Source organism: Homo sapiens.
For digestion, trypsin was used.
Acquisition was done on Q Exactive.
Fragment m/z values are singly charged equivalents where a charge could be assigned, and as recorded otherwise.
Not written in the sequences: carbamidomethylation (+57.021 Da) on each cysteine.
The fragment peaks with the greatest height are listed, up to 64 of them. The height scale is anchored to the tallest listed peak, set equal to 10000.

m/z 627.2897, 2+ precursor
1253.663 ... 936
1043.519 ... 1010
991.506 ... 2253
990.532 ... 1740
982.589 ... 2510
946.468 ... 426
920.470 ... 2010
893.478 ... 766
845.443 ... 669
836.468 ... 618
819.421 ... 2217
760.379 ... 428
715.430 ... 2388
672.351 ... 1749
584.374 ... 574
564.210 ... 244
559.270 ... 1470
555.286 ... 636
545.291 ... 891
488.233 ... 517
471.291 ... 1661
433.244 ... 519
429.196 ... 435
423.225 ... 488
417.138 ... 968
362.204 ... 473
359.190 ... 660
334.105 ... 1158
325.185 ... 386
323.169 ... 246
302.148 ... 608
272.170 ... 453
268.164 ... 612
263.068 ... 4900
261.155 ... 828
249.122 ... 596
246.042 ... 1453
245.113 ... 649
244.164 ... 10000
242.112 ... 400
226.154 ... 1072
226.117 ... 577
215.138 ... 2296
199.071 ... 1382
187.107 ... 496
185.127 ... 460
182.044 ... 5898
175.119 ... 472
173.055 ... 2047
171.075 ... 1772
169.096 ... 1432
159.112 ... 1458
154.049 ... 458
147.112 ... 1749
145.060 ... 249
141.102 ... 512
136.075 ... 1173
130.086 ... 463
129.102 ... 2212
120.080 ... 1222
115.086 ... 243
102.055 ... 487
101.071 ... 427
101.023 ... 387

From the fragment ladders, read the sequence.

Charge 2+ and m/z 627.2897 put the neutral mass of the precursor at 1252.565 Da.

For the y series, read from the C-terminus and start from water plus a proton (19.018):
y1 147.112: +128.094 = K
y2 244.164: +97.052 = P
y3 359.190: +115.026 = D
y4 488.233: +129.043 = E
y5 559.270: +71.037 = A
y6 672.351: +113.081 = L/I
y7 819.421: +147.070 = F
y8 920.470: +101.049 = T
y9 991.506: +71.036 = A
From the last y ion to the intact peptide (MH+): 262.07 = possibly D + M(+15.99), or M + M (order not shown)

b series, N-terminal residue first, counted from a proton (1.007):
b2 263.068: +262.061 = possibly D + M(+15.99) (order not shown)
b3 334.105: +71.037 = A

These steps get as far as <gap 262.061>ATFLAEDPK, leaving the gaps open. Any L could be I.

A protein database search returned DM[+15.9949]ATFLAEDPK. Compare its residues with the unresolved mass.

262.061: DM[+15.9949], 262.062 by calculation
Its calculated mass is 1252.565 Da, and the precursor gives 1252.565.

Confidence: very strong, 99%
Annotated peaks: E immonium = 102.055, F immonium = 120.080, y1-H2O = 129.102, y1-NH3 = 130.086, y1 = 147.112, b2-CH4SO = 199.071, y2-H2O = 226.154, y2 = 244.164, b2 = 263.068, b3 = 334.105, y3 = 359.190, internal-TFL = 362.204, b4-H2O = 417.138, internal-LAED = 429.196, internal-ATFL = 433.244, y4 = 488.233, y5 = 559.270, b5-H2O = 564.210, y6 = 672.351, y7 = 819.421, y8 = 920.470, y9 = 991.506